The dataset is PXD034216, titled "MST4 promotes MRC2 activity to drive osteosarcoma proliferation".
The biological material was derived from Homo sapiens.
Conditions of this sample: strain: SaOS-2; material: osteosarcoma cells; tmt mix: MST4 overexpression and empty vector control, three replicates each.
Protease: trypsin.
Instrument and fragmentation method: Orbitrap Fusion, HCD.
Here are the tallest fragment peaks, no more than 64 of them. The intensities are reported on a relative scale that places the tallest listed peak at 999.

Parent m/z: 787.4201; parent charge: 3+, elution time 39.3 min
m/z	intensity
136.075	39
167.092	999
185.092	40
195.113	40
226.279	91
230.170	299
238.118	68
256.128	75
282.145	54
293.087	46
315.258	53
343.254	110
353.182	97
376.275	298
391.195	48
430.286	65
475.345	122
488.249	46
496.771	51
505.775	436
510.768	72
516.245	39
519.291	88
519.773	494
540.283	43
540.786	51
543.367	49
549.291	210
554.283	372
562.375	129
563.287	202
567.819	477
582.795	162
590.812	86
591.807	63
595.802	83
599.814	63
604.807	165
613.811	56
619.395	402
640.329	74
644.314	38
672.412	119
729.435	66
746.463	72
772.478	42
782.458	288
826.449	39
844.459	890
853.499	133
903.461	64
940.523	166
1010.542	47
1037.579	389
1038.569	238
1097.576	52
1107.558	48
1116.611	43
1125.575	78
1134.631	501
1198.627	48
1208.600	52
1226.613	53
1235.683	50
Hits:
* (tmt)-LSLEGDH(cam)STPPSAYGSVK(tmt) [90%]
Modified residues: a TMT 6/10/11-plex tag on the N-terminus, carbamidomethylation on H7 and a TMT 6/10/11-plex tag on K18
Chemical formula: C98[13C]8H168N24[15N]2O34
Intensity explained: 69%
Bonds covered: 17 of 17
Observed mass: 2359.238 Da
Marked peaks:
| m/z | ion |
|---|---|
| 376.275 | y1 |
| 475.345 | y2 |
| 562.375 | y3 |
| 619.395 | y4 |
| 782.458 | y5 |
| 853.499 | y6 |
| 940.523 | y7 |
| 1037.579 | y8 |
| 519.291 | y8^2 |
| 1134.631 | y9 |
| 567.819 | y9^2 |
| 1235.683 | y10 |
| 343.254 | b1 |
| 430.286 | b2 |
| 543.367 | b3 |
| 672.412 | b4 |
| 729.435 | b5 |
| 844.459 | b6 |
| 519.773 | b7^2 |
| 1125.575 | b8 |
| 563.287 | b8^2 |
| 1226.613 | b9 |
| 613.811 | b9^2 |
| 1116.611 | y9-H2O |
| 826.449 | b6-H2O |
| 510.768 | b7-H2O^2 |
| 1107.558 | b8-H2O |
| 554.283 | b8-H2O^2 |
| 1208.600 | b9-H2O |
| 604.807 | b9-H2O^2 |
| 315.258 | a1 |
| 1097.576 | a8 |
| 1198.627 | a9 |
| 185.092 | internal-PS |
| 195.113 | internal-PP |
| 238.118 | internal-PSA-H2O |
| 256.128 | internal-PSA |
| 282.145 | internal-PPS |
| 353.182 | internal-PPSA |
| 516.245 | internal-PPSAY |
| 136.075 | Y immonium |
| 230.170 | whole tag |